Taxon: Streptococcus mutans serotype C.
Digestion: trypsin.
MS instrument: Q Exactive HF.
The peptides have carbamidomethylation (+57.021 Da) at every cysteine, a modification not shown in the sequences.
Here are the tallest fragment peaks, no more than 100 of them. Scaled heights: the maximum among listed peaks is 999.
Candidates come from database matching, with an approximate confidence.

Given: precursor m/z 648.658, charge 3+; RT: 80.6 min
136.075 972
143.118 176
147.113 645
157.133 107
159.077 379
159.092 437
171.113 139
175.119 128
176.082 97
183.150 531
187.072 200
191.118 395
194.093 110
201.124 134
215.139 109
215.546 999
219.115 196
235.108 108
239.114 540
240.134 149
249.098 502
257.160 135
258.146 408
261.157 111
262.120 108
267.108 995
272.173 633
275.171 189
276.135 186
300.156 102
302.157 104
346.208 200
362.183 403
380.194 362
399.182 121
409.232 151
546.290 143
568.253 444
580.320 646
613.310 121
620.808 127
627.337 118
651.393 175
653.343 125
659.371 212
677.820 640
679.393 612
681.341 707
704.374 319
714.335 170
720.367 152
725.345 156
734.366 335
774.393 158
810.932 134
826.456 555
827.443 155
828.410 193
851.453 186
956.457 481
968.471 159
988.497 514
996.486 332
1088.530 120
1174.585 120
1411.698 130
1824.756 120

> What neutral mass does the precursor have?
1942.952 Da, found by subtracting 1.00728 from the m/z and multiplying the difference by 3.

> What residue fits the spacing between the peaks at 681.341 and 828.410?
The interval measures 147.069 and matches phenylalanine (F), residue mass 147.068.

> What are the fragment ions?
m/z 147.113: y1 +K
m/z 275.171: y2 +Q
m/z 346.208: y3 +A
m/z 704.374: y6 +NLM
m/z 851.453: y7 +F
m/z 988.497: y8 +H
m/z 267.108: b2 +HE
m/z 380.194: b3 +I
m/z 219.115: b4²⁺ +G
m/z 568.253: b5 +M
m/z 681.341: b6 +I
m/z 828.410: b7 +F
m/z 956.457: b8 +Q
m/z 620.808: b10²⁺ +HF
m/z 677.820: b11²⁺ +N
m/z 734.366: b12²⁺ +L
m/z 257.160: y2-H2O
m/z 258.146: y2-NH3
m/z 774.393: y13-NH3²⁺
m/z 249.098: b2-H2O
m/z 362.183: b3-H2O
m/z 725.345: b12-H2O²⁺
m/z 239.114: a2
m/z 653.343: a6
m/z 143.118: int IG-CO
m/z 171.113: int IG
m/z 261.157: int IF
m/z 262.120: int FN
m/z 276.135: int FQ
m/z 300.156: int EIG

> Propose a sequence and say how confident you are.
HEIGMIFQHFNLMAQK
Conf.: 99%